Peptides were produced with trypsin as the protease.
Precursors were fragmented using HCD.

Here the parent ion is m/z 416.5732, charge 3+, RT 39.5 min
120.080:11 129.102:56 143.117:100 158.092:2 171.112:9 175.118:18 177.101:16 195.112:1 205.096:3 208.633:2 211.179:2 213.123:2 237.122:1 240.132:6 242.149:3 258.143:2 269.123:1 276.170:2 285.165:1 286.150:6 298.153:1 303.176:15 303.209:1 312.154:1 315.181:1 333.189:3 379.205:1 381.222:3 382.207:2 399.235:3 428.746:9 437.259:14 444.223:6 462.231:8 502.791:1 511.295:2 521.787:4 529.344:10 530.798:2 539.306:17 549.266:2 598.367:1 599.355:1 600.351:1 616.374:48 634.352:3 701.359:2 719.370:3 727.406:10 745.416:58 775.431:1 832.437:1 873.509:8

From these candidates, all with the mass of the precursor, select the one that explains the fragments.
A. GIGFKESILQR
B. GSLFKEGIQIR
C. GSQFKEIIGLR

A, that is, GIGFKESILQR. The number of matched b and y ions is 11 for A, 5 for B and 1 for C.

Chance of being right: 0.99
Ion assignments: 175.118 is y1, 303.176 is y2, 208.633 is y3^2, 529.344 is y4, 616.374 is y5, 745.416 is y6, 873.509 is y7, 437.259 is y7^2, 539.306 is y9^2, 171.112 is b2, 719.370 is b7, 158.092 is y1-17, 285.165 is y2-18, 286.150 is y2-17, 399.235 is y3-17, 598.367 is y5-18, 727.406 is y6-18, 428.746 is y7-17^2, 701.359 is b7-18, 143.117 is a2, 177.101 is internal GF-28, 205.096 is internal GF, 240.132 is internal KE-18, 242.149 is internal LQ, 258.143 is internal KE, 276.170 is internal FK, 333.189 is internal GFK, 462.231 is internal GFKE, 120.080 is immonium F